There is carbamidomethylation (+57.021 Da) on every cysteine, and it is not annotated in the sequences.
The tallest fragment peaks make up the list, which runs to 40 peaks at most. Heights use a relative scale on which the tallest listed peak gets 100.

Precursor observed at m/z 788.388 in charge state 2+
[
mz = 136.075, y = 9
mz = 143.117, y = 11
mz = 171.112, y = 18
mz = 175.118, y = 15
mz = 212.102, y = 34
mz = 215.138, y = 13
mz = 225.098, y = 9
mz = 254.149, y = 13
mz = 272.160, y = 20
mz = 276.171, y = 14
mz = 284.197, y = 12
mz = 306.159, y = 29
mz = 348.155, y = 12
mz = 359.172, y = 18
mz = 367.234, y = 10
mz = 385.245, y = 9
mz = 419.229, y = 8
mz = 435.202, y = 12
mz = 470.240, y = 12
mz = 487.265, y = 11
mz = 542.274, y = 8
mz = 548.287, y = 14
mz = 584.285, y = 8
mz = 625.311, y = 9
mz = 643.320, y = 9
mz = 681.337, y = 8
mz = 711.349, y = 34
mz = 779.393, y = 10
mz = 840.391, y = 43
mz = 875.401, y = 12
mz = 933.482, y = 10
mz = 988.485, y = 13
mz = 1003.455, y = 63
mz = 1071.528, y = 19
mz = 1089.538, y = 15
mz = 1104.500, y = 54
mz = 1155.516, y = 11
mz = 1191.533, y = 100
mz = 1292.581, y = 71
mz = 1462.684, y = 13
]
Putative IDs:
  LGLTSTYEYLEMR: almost certain
Monoisotopic mass: 1574.7650 Da
Matched intensity: 69%
Backbone bonds with an ion: 12 of 12
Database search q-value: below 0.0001
Protein: Sodium/iodide cotransporter (SLC5A5, Q92911)
Species: Homo sapiens
Measured neutral mass: 1574.761 Da
Residues the ladder does not order: none
Peak annotations:
y9	1191.533
y10	1292.581
y7	1003.455
y8	1104.500
y6	840.391
y5	711.349
y2	306.159
internal GLT	272.160
b2	171.112
y1	175.118
y4	548.287
y12	1462.684
internal LT	215.138
internal GLT-H2O	254.149
b3	284.197
y3	435.202
a2	143.117
b4-H2O	367.234
b4	385.245
imm. Y	136.075

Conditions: Species: Homo sapiens. enzyme=trypsin. Measured on Orbitrap Fusion Lumos.